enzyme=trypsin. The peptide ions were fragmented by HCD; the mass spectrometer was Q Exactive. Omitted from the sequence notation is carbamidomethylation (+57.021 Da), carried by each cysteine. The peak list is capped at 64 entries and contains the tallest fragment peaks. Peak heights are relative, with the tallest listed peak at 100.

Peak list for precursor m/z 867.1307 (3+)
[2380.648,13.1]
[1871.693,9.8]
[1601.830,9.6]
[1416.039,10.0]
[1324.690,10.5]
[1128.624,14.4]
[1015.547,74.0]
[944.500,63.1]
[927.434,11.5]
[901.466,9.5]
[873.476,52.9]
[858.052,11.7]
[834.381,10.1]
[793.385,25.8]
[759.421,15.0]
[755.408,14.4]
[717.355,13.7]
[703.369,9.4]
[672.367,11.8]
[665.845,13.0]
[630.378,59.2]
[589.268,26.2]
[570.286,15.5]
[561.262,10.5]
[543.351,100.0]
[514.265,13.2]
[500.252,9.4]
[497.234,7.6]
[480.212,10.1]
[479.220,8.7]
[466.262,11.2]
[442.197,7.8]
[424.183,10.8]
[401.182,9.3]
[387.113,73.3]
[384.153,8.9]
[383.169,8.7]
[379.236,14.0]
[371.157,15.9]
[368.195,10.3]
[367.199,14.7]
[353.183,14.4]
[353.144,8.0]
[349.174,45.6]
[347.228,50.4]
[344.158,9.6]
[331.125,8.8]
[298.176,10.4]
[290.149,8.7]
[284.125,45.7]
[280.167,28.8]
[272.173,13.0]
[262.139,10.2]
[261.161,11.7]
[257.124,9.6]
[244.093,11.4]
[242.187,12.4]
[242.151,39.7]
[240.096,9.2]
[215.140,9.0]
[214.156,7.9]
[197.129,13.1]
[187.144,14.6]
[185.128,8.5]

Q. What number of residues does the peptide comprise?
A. 25 residues long.

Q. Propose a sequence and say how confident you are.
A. GSQQLQLKPGESAFIAANESPVTVK
Confidence: 99%
Competing matches: none

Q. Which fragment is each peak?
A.
347.228	y3
543.351	y5
630.378	y6
759.421	y7
873.476	y8
944.500	y9
1015.547	y10
1128.624	y11
401.182	b4
514.265	b5
755.408	b7
1324.690	b13
215.140	y4-17^2
1601.830	y16-18
383.169	b4-18
384.153	b4-17
497.234	b5-17
185.128	IA internal
197.129	PV internal
214.156	QL-28 internal
242.151	QL internal
242.187	LK internal
244.093	NE internal
257.124	QQ internal
261.161	FI internal
280.167	PVT-18 internal
284.125	PGE internal
298.176	PVT internal
331.125	NES internal
344.158	SQQ internal
371.157	PGES internal
442.197	PGESA internal